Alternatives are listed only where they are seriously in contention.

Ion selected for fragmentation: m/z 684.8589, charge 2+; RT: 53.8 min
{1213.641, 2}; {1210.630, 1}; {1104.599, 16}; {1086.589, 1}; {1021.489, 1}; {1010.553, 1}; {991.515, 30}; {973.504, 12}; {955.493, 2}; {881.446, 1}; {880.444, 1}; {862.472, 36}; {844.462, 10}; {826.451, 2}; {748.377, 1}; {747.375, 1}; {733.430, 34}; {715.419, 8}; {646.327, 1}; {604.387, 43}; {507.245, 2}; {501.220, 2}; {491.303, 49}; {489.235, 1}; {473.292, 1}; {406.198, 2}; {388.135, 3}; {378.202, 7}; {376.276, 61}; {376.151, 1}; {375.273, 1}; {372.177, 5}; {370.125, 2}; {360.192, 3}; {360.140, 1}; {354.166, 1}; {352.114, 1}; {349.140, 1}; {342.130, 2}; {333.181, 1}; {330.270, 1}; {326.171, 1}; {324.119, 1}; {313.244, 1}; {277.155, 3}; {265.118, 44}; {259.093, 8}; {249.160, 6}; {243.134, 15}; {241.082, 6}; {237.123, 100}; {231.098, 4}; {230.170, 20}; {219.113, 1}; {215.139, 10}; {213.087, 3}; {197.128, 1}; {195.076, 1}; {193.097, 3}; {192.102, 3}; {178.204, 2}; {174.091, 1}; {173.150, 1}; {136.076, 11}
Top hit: TYLEEELDK[+229.1629] (prob. 0.99)
Matched intensity: 92% | Protein match: Kynureninase (Kynu, Q9CXF0) | Position in protein: 85-93 | Taxon: Mus musculus | Observed mass: 1367.703 Da | Residues whose order the peaks leave open: T1-Y2
Peak annotations:
ion	m/z
immonium Y	136.076
internal LE-CO	215.139
tag ion	230.170
internal EE-CO	231.098
a2	237.123
internal EE-H2O	241.082
internal LE	243.134
internal YL-CO	249.160
internal EE	259.093
b2	265.118
internal YL	277.155
internal LEE-H2O	354.166
b3-H2O	360.192
internal EEE-H2O	370.125
internal LEE	372.177
y1	376.276
b3	378.202
internal EEE	388.135
internal YLE	406.198
y2-H2O	473.292
b4-H2O	489.235
y2	491.303
internal LEEE	501.220
b4	507.245
y3	604.387
y4-H2O	715.419
y4	733.430
y5-H2O	844.462
y5	862.472
y6-H2O	973.504
y6	991.515
y7-H2O	1086.589
y7	1104.599

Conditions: Sample origin: Mus musculus. The sample: run type: fraction series; material: liver; genotype: Hlcs floxed; time: 24 h fasted; tmt mix: eGFP-injected control and iCre-injected Hlcs liver knockout; fraction: 14. The digestion used trypsin. Spectra were acquired by HCD fragmentation; the instrument was Orbitrap Fusion Lumos.